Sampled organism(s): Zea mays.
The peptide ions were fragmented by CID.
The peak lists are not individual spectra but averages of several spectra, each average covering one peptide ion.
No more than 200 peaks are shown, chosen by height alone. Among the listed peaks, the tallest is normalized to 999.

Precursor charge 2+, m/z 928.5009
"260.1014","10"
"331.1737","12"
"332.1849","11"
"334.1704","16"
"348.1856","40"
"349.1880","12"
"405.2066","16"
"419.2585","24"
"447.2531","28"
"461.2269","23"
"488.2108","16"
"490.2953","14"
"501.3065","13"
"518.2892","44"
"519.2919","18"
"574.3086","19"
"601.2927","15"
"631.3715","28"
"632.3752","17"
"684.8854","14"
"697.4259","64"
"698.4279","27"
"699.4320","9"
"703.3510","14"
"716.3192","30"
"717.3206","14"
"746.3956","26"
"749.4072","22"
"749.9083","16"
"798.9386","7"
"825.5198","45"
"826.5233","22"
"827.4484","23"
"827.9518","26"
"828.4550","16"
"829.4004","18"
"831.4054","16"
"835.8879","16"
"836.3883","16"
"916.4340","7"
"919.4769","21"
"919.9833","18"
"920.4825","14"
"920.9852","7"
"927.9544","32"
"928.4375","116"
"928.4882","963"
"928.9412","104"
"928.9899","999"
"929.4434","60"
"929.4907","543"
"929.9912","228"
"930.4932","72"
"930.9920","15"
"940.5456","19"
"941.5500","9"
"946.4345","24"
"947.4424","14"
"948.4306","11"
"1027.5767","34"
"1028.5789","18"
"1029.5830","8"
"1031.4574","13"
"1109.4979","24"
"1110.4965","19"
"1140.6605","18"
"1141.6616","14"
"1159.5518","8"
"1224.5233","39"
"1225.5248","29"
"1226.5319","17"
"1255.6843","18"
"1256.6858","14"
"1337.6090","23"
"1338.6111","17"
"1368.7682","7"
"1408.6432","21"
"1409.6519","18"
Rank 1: AMGVELDLSDKPVGLGVR, probability 0.99
Chemical formula: C80H138N22O26S
Theoretical neutral mass: 1854.9873 Da
Interpreted peaks: 260.10 b3, 488.21 b5, 501.31 y5, 601.29 b6, 684.89 y13++, 697.43 y7, 698.43 y7 M+1, 699.43 y7 M+2, 716.32 b7, 717.32 b7 M+1, 749.41 y14++, 749.91 y14++ M+1, 798.94 y15++, 825.52 y8, 826.52 y8 M+1, 827.45 y16++, 827.95 y16++ M+1, 828.46 y16++ M+2, 829.40 b8, 916.43 b9, 919.48 p-H2O++, 919.98 p-H2O++ M+1, 920.48 p-H2O++ M+2, 920.99 p-H2O++ M+3, 928.49 p++, 928.99 p++ M+1, 929.49 p++ M+2, 929.99 p++ M+3, 940.55 y9, 941.55 y9 M+1, 1027.58 y10, 1028.58 y10 M+1, 1029.58 y10 M+2, 1031.46 b10, 1140.66 y11, 1141.66 y11 M+1, 1159.55 b11, 1255.68 y12, 1256.69 y12 M+1, 1368.77 y13